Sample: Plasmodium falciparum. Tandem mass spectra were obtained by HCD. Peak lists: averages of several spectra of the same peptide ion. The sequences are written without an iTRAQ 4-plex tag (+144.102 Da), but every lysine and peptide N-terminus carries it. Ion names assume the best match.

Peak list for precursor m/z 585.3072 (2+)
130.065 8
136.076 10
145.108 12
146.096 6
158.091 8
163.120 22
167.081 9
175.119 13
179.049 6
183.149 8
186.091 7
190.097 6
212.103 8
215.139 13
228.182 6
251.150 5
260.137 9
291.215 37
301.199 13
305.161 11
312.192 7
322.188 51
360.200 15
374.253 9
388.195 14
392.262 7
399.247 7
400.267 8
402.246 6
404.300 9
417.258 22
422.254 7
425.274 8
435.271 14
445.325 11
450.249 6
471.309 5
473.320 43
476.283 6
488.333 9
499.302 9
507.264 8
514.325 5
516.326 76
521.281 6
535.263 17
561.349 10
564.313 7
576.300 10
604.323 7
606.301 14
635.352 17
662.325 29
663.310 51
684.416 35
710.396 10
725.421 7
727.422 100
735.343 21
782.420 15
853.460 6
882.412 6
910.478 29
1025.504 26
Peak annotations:
910.478,y8
417.258,y3-H2O
735.343,b6
635.352,y5
535.263,b4
782.420,y6
360.200,a3
606.301,b5
435.271,y3
388.195,b3
175.119,y1
145.108,intact tag
576.300,parent-H2O 2+
260.137,b1
507.264,a4
158.091,y1-NH3
564.313,y4
882.412,b7
853.460,y7
Ranking:
1. DGAFAEFLR [0.99]
PTMs: only the fixed ones
Chemical formula: C51[13C]3H80N13[15N]O15
Monoisotopic mass: 1168.5999 Da
Share of listed intensity explained: 25%
Bond coverage: 8 of 8
Residues the ladder does not order: none